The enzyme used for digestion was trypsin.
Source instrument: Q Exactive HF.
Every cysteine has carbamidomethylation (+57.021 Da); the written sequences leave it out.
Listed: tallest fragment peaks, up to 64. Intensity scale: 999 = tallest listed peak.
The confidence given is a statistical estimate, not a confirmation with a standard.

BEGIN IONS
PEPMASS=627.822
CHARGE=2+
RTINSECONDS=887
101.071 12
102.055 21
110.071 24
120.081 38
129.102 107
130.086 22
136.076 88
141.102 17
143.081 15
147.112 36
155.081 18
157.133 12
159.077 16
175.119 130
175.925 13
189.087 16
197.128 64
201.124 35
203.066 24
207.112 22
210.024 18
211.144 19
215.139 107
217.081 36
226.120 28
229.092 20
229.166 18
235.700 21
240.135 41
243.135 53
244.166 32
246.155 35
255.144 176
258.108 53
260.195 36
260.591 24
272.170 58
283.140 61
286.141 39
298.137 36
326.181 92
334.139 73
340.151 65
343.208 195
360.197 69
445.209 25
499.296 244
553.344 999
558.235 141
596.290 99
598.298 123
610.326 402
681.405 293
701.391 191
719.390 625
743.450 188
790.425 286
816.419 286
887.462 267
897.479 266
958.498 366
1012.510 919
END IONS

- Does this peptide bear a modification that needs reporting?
  Modifications to report: none.

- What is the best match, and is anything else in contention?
  1. ELDSEQPLPAR - secure, 99%

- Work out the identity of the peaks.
  101.071 = Q immonium | 102.055 = a1 | 175.119 = y1 | 189.087 = internal SE-CO | 203.066 = internal DS | 211.144 = internal PL | 215.139 = a2 | 217.081 = internal SE | 226.120 = internal QP | 243.135 = b2 | 246.155 = y2 | 258.108 = internal EQ | 326.181 = y3-NH3 | 340.151 = b3-H2O | 343.208 = y3 | 553.344 = y5 | 681.405 = y6 | 897.479 = y8 | 1012.510 = y9

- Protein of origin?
  pantothenate kinase (CHLRE_13g591400v5, A0A2K3D138), residues 748 to 758.

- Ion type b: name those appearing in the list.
  b2.

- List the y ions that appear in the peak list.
  y1, y2, y3, y5, y6, y8 and y9.